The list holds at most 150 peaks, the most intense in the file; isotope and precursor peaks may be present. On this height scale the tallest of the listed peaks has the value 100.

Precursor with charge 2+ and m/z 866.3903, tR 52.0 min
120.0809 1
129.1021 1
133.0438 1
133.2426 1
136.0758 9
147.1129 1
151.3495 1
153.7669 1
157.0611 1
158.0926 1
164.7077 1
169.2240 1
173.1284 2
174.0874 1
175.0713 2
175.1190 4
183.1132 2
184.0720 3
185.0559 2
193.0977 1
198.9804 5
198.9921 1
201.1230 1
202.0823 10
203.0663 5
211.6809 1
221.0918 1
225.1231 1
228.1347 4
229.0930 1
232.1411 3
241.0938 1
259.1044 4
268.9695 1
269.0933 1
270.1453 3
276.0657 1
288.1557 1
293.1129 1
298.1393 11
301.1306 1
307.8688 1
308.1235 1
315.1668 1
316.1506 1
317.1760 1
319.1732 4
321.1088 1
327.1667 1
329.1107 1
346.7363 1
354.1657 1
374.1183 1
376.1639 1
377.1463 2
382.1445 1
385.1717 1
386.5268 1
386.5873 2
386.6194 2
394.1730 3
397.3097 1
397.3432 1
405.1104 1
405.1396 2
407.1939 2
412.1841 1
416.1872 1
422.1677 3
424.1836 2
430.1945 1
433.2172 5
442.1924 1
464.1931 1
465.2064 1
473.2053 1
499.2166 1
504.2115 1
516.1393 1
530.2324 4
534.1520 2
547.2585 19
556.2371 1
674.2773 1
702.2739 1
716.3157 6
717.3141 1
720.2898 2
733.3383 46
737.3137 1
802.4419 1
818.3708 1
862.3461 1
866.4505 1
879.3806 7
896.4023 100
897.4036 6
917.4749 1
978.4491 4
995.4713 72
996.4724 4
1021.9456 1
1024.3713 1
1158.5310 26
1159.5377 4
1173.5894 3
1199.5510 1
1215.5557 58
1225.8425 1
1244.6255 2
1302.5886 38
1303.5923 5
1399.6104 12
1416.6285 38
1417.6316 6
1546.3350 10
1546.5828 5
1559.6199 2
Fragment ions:
896.40	y7
995.47	y8
1215.56	y10
733.34	y6
1302.59	y11
1416.63	y12
1158.53	y9
547.26	y5
1399.61	y12-NH3
298.14	b3-H2O
202.08	int. NS
136.08	Imm-Y
879.38	y7-NH3
716.32	y6-NH3
1417.63	y12 M+1
897.40	y7 M+1
1303.59	y11 M+1
203.07	b2
433.22	y4
175.12	y1
228.13	int. IN
319.17	y3
978.45	y8-NH3
1159.54	y9 M+1
259.10	int. NSG
530.23	y5-NH3
996.47	y8 M+1
422.17	int. NSGY
184.07	int. NS-H2O
232.14	y2
183.11	int. SI-H2O
173.13	int. SI-CO
175.07	a2
185.06	b2-H2O
720.29	b7-NH3
407.19	int. SGYV
315.17	int. SIN
556.24	b6-H2O
430.19	b4
288.16	a3
241.09	int. NSG-H2O
737.31	b7
412.18	b4-H2O
416.19	y4-NH3
818.37	b8-H2O
316.15	b3
193.10	int. GY-CO
308.12	int. SGY
499.22	b5-H2O
464.19	int. YWN
221.09	int. GY
158.09	y1-NH3
201.12	int. SI
174.09	int. NS-CO
301.13	int. WN
229.09	int. NN
717.31	y6-NH3 M+1
Candidate: DSINSGYVYWNNSGR (prob. 0.99)
Explained intensity: 87%; Cleavages seen: 13 of 14; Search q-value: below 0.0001; Residues whose order the peaks leave open: D1-S2

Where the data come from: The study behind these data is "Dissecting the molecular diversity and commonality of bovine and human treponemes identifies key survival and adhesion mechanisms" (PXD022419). Digest: trypsin. What were the spectra measured on? Q Exactive.